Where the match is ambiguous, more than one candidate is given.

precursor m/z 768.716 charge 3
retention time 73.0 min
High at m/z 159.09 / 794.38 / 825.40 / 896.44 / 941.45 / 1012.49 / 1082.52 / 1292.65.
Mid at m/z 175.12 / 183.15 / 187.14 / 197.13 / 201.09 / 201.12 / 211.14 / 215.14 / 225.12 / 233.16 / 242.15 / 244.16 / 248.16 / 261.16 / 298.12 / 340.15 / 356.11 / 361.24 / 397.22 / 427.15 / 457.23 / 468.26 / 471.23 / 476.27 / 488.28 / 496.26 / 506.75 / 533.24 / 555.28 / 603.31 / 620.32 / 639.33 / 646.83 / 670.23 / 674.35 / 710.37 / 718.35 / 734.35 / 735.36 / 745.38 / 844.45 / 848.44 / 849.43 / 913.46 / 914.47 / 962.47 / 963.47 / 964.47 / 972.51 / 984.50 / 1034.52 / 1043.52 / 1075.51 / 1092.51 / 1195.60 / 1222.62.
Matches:
#1 KGFYPSNFAPLWADAYDLTK - almost certain
Explained intensity: 63%
Cleavages seen: 13 of 19
Order not fixed by the main ion series: K1-Y4, P5-N7, T19-K20
Peak annotations: 248.16: y2+; 361.24: y3+; 476.27: y4+; 639.33: y5+; 710.37: y6+; 825.40: y7+; 896.44: y8+; 1082.52: y9+; 1195.60: y10+; 1292.65: y11+; 646.83: y11++; 496.26: b4+; 794.38: b7+; 941.45: b8+; 471.23: b8++; 1012.49: b9+; 506.75: b9++; 1222.62: b11+; 533.24: y9-NH3++; 1092.51: b10-NH3+; 468.26: a4+; 913.46: a8+; 984.50: a9+; 183.15: PL-CO internal; 187.14: LT-CO internal; 197.13: LT-H2O internal; 211.14: PL internal; 215.14: LT internal; 397.22: PLW internal; 159.09: W immonium

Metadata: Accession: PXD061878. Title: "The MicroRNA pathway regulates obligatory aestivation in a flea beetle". The sample comes from Psylliodes chrysocephalus. Sample details: material: whole body, adult females (pool of 4). The proteins were cleaved with trypsin. MS2 spectra: HCD, acquired on Q Exactive.